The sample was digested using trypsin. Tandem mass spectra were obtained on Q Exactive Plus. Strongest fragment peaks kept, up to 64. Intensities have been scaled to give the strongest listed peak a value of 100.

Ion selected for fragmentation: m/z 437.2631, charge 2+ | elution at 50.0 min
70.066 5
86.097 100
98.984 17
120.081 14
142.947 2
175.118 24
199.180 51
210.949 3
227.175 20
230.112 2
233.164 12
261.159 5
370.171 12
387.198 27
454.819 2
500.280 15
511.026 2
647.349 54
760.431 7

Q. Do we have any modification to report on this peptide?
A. The answer is no.

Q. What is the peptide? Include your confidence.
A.
  LLFLPDR - very strong

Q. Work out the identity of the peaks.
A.
175.118,y1 +R
387.198,y3 +PD
500.280,y4 +L
647.349,y5 +F
760.431,y6 +L
227.175,b2 +LL
370.171,y3-NH3
199.180,a2
233.164,LF-CO internal
261.159,LF internal
70.066,imm(P)
86.097,imm(L/I)
120.081,imm(F)

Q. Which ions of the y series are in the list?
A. y1, y3, y4, y5 and y6.

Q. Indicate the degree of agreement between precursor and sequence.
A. The m/z should be 437.2633 in theory, so the error is -0.4 ppm.

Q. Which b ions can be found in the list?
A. b2.